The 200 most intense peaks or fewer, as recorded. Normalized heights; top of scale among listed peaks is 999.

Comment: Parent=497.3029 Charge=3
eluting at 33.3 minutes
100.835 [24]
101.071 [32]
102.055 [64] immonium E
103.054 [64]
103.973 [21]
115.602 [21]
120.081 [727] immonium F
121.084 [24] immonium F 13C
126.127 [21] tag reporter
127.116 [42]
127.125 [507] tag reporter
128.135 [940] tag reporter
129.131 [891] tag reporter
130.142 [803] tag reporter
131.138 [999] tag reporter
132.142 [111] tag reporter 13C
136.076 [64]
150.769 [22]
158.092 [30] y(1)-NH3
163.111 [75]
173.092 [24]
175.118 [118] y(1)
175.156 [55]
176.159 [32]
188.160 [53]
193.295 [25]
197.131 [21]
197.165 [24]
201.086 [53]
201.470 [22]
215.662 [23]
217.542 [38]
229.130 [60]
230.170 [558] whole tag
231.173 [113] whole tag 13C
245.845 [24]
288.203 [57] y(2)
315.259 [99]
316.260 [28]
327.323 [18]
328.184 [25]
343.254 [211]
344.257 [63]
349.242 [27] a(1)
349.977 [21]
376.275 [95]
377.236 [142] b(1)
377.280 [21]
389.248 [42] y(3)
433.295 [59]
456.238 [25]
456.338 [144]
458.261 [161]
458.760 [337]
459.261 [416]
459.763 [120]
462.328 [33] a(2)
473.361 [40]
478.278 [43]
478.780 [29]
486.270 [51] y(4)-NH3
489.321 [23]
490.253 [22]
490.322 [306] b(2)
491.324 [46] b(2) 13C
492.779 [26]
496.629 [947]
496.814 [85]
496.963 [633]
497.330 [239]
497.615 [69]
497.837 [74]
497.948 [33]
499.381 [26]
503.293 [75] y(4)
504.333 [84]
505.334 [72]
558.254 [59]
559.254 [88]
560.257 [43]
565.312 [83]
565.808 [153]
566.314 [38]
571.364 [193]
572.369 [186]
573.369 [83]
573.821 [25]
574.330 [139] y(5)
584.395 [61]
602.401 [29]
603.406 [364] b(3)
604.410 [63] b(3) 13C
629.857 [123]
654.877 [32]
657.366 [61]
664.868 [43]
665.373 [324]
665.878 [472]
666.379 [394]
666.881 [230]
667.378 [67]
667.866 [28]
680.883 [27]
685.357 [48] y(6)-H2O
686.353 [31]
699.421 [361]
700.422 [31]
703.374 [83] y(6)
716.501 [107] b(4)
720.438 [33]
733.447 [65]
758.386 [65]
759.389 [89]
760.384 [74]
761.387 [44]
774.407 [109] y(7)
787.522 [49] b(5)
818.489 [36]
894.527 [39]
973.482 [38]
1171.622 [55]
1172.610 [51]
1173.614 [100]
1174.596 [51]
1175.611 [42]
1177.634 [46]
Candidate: [TMT6plex]-FLLLAEANTLR
Certainty: confident
Mods: a TMT 6/10/11-plex tag on the N-terminus | Monoisotopic mass: 1488.8867 Da | Precursor mass error: +0.1 ppm | Backbone bonds with an ion: 10 of 10 | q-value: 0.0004 | Neutral mass: 1488.887 Da

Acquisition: In terms of species, the sample is from Gallus gallus. The sample: strain: specific-pathogen-free chicken; material: bursa of Fabricius; fraction: 5. enzyme=trypsin. Measured on Q Exactive Plus (HCD).